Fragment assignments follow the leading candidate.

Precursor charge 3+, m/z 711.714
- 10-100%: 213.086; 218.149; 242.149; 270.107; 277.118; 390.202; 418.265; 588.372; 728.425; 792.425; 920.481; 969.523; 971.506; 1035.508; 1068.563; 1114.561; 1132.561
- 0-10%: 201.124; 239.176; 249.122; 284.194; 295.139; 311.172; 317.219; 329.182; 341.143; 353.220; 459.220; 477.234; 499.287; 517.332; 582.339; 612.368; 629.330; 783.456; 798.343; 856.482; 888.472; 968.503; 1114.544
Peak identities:
y2 +AK	218.149
y3 +V	317.219
y4 +T	418.265
y5 +V	517.332
y6 +A	588.372
y8 +GM(ox)	792.425
y10 +GA	920.481
y11 +D	1035.508
y12 +P	1132.561
b3 +GLI	284.194
b5 +QS	499.287
b6 +L	612.368
b8 +FE	888.472
y2-NH3	201.124
y8-CH4SO	728.425
y10-CH4SO	856.482
y11-CH4SO	971.506
y12-CH4SO	1068.563
y12-H2O	1114.561
internal-PD	213.086
internal-IQ	242.149
internal-FE-CO	249.122
internal-PDG	270.107
internal-FE	277.118
internal-IQS-H2O	311.172
internal-IQS	329.182
internal-PDGA	341.143
internal-LFE	390.202
internal-SLFE	477.234
Matches:
1) GLIQSLFELPDGAGM(ox)AVTVAK: 0.99
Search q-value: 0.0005; From protein: Carboxyl-terminal-processing protease (ctpA, P42784); Location: 336-356; Precursor neutral mass: 2132.120 Da; Order not shown by the fragments: G1-I3, Q4-S5, F7-E8, G12-A13, G14-M15, A20-K21

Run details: Organisms in this study: Synechococcus sp. and Picosynechococcus sp. PCC 7002. APEX2 proximity labelling was used to map the thylakoid lumen proteome of the cyanobacterium Synechococcus sp. PCC 7002. Biotinylated proteins from cells expressing lumen-targeted PsbU-APEX2 were compared with those from cells expressing cytoplasmic GFP-APEX2 (two independent samples each) by label-free proteomics. Conditions of this sample: strain: PCC 7002; material: cells; medium: A+ medium, 37 °C, continuous light; treatment: biotin-phenol 2.5 mM 30 min then H2O2 10 mM 1 min (APEX2 labelling); extract: streptavidin enrichment of biotinylated proteins, on-bead trypsin digest. Protease for the digest: trypsin. Acquisition was done on Q Exactive HF-X. Fragments with a clear isotope pattern were recalculated as singly charged ions.